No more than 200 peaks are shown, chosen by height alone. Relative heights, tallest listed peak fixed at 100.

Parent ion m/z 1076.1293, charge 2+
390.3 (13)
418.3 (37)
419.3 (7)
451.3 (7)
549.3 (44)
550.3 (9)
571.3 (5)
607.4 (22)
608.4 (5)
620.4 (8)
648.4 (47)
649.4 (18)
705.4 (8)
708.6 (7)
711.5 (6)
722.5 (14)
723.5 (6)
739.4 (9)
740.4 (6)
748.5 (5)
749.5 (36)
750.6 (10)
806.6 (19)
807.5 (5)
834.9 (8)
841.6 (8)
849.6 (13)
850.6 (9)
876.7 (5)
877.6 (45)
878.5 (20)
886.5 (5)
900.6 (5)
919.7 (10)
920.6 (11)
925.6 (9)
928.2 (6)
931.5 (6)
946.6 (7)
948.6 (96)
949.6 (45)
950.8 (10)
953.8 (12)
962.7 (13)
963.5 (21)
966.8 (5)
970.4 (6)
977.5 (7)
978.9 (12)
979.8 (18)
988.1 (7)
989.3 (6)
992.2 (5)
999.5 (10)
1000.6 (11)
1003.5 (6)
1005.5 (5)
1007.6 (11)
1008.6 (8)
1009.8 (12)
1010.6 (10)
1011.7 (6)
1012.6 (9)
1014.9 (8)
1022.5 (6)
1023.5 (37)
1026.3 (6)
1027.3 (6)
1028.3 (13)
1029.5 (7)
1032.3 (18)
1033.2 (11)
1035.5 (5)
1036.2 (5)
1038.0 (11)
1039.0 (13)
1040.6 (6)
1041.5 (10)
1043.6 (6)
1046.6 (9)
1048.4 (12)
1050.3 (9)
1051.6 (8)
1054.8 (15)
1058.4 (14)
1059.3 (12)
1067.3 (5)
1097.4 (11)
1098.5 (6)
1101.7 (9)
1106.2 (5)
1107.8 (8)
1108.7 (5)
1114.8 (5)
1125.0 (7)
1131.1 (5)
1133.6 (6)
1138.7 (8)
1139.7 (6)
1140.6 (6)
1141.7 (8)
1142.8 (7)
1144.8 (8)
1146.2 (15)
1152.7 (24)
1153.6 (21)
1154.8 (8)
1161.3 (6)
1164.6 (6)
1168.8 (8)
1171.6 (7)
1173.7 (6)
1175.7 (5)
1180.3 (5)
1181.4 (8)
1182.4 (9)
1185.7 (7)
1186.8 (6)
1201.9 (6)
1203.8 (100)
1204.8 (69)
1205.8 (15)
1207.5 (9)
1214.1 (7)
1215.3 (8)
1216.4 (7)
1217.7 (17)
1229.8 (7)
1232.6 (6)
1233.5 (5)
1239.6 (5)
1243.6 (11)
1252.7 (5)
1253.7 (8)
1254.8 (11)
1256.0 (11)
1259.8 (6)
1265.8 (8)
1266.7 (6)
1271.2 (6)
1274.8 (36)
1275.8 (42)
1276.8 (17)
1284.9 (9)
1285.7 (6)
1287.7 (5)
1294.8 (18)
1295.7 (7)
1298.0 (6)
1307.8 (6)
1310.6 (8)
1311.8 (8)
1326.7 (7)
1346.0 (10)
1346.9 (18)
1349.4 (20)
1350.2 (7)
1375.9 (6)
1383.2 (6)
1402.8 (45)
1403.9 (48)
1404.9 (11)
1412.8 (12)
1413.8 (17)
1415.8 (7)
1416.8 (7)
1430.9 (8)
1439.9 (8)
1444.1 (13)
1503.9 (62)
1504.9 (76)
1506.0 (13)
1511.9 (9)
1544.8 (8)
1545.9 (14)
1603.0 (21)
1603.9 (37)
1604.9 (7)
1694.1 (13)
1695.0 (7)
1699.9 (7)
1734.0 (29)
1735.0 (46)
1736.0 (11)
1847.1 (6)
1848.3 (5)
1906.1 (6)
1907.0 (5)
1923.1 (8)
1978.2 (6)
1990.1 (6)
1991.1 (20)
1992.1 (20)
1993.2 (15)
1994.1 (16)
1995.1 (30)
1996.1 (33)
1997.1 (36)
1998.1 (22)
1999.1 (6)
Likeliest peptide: [+304.2071]-LMVTGAAPVSATVLTFLR (almost certain, 99%)
Modified residues: a TMTpro tag on the N-terminus
Mass error: -0.8 ppm
Intensity explained: 36%
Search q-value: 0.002
Organism: Homo sapiens
Observed mass: 2150.244 Da
Annotation: a1 (390.3) | b1 (418.3) | b1 isotope (419.3) | b2 (549.3) | b2 isotope (550.3) | a3 (620.4) | b3 (648.4) | y5 (649.4) | y6 (748.5) | b4 (749.5) | b4 isotope (750.6) | b5 (806.6) | b5 isotope (807.5) | y7 (849.6) | y7 isotope (850.6) | b6 (877.6) | b6 isotope (878.5) | y8 (920.6) | b7 (948.6) | b7 isotope (949.6) | y9 (1007.6) | y9 isotope (1008.6) | b9 (1144.8) | y11-H2O (1185.7) | y11-H2O isotope (1186.8) | y11 (1203.8) | y11 isotope (1204.8) | y12 (1274.8) | b11-H2O (1284.9) | b11-H2O isotope (1285.7) | y13 (1346.0) | y14 (1402.8) | b12 (1403.9) | b12 isotope (1404.9) | y15 (1503.9) | y16 (1603.0) | y17 (1734.0)

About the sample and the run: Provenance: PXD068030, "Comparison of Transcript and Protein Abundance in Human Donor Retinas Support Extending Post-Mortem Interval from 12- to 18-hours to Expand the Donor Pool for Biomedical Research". Material from Homo sapiens was analysed. Conditions of this sample: material: retina (macular punch inferior to fovea); mixed in multiplex: post-mortem interval 12 h and 18 h, 7 donors; fraction: high pH fraction 40% acetonitrile. Protein digestion was performed with trypsin. MS2 spectra: CID, acquired on Orbitrap Eclipse. Low-resolution MS/MS; allow 0.5 m/z on fragment masses.